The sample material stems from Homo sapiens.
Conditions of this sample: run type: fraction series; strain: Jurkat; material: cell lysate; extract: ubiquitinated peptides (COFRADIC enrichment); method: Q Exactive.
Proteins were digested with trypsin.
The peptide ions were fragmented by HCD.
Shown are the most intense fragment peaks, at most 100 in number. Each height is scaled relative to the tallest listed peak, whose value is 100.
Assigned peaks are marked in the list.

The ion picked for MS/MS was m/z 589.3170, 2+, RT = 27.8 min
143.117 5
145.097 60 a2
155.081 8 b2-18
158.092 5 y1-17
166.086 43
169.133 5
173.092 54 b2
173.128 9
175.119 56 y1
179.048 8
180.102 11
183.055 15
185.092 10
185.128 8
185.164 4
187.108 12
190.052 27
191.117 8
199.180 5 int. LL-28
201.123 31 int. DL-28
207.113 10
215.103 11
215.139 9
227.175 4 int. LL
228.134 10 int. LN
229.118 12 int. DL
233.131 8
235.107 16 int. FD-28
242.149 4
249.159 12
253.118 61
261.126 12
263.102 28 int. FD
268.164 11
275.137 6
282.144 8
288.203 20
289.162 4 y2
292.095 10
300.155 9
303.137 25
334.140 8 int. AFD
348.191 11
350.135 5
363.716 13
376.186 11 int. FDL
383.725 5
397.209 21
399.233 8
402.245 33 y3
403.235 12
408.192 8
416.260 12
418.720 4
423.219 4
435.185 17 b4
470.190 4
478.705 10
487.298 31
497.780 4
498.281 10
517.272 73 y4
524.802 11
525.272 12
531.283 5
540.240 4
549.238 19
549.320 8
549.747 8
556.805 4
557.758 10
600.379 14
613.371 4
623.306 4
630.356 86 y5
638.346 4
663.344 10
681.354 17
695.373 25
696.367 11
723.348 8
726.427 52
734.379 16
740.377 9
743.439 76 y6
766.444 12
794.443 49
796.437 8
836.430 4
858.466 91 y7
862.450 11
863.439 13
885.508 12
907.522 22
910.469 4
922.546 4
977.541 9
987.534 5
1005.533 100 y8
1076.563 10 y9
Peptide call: TAFDLLN(deam)LNR (prob. 95%)
Mods: deamidation on N7 | Molecular formula: C52H84N14O17 | Intensity explained: 46% | Bond coverage: 9 of 9 | Source protein: Integrator complex subunit 6 (INTS6, Q9UL03) | Protein positions: 94-103 | Taxon: Homo sapiens | Residues whose order the peaks leave open: none